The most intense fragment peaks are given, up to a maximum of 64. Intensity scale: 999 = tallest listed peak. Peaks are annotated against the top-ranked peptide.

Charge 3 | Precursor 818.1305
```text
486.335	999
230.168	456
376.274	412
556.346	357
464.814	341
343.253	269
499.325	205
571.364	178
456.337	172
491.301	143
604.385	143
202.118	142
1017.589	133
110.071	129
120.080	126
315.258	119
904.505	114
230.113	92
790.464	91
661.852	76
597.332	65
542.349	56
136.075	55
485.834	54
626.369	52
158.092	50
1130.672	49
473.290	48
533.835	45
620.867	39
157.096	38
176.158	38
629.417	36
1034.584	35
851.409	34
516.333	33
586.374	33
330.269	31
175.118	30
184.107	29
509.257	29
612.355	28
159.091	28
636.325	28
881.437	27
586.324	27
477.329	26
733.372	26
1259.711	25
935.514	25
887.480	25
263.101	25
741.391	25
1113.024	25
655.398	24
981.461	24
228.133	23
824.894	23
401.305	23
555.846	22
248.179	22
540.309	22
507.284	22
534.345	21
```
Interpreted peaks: 376.274: y1 +K[TMT6plex], 491.301: y2 +D, 604.385: y3 +L, 790.464: y4 +W, 904.505: y5 +N, 1017.589: y6 +I, 1130.672: y7 +I, 1259.711: y8 +E, 343.253: b1 +[TMT6plex]-I, 456.337: b2 +L, 571.364: b3 +D, 464.814: b4 2+ +K[TMT6plex], 540.309: b5 2+ +C[Trioxidation], 597.332: b6 2+ +N, 661.852: b7 2+ +E, 473.290: y2-H2O, 586.374: y3-H2O, 887.480: y5-NH3, 315.258: a1, 228.133: int. IN, 509.257: int. K[TMT6plex]C[Trioxidation], 159.091: imm. W, 230.168: intact tag
Candidates, best first:
* [TMT6plex]-ILDK[TMT6plex]C[Trioxidation]NEIINWLDK[TMT6plex] [0.90]
Monoisotopic mass: 2451.3652 Da | Mass error: +1.8 ppm | Explained intensity: 49% | Bonds covered: 13 of 13 | Source protein: Heat shock cognate 71 kDa protein (HSPA8, P11142)

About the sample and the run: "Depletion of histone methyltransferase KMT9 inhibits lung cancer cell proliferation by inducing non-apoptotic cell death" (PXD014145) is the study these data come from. Species: Homo sapiens. The sample: strain: A549; material: cells; time: 3 days after transfection; medium: DMEM with 10% fetal calf serum; mixed conditions: siControl and siKMT9alpha knock-down, 4 replicates each. Peptides were generated by digestion with trypsin. MS2 spectra: HCD, acquired on Q Exactive.